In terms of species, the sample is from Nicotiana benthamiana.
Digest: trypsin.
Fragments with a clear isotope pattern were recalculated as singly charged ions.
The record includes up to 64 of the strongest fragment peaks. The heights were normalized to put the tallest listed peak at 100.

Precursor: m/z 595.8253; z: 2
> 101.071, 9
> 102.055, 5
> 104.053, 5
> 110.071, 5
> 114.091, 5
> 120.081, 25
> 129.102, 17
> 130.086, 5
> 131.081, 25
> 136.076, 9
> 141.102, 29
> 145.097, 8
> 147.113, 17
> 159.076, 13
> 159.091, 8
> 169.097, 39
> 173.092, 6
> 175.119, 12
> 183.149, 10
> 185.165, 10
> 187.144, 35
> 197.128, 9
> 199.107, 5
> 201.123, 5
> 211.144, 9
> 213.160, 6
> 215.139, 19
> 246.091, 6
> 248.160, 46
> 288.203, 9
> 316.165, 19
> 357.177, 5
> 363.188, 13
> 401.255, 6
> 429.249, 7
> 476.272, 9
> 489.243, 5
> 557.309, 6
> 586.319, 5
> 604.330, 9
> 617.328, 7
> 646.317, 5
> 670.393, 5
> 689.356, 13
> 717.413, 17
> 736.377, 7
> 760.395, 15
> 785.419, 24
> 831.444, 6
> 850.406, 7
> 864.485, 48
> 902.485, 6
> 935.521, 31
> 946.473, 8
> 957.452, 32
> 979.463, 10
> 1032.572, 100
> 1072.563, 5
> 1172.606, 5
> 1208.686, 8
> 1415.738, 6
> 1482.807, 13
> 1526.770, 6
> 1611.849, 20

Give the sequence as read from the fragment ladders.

A neutral mass of 1189.636 Da follows from the precursor at m/z 595.8253 with charge 2+.

From the C-terminus, the y series, with water plus one proton (19.018) as its origin:
y1 147.113: +128.095 = K
y2 248.160: +101.047 = T
y3 363.188: +115.028 = D
y4 476.272: +113.084 = L/I
y5 604.330: +128.058 = Q
y6 717.413: +113.083 = L/I
y7 864.485: +147.072 = F
y8 935.521: +71.036 = A
y9 1032.572: +97.051 = P
Mass difference, last y ion to MH+: 158.07 = a mass that would fit A + S, or G + T

Together the steps give <158.07>PAFLQLDTK, with each open stretch written as its mass. Mass does not tell L from I, so L stands for either.

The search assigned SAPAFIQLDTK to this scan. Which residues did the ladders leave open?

- SA: calculated 158.069, observed 158.07
Whole peptide: calculated 1189.634 Da, measured 1189.636.

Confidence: 99%
Peak assignments: 101.07 is imm(Q), 120.08 is imm(F), 129.10 is y1-H2O+, 130.09 is y1-NH3+, 131.08 is a2+, 141.10 is AP-CO internal, 147.11 is y1+, 159.08 is b2+, 169.10 is AP internal, 248.16 is y2+, 316.17 is PAF internal, 357.18 is QLD internal, 363.19 is y3+, 429.25 is PAFI internal, 476.27 is y4+, 557.31 is PAFIQ internal, 586.32 is y5-H2O+, 604.33 is y5+, 670.39 is PAFIQL internal, 717.41 is y6+, 864.49 is y7+, 935.52 is y8+, 1032.57 is y9+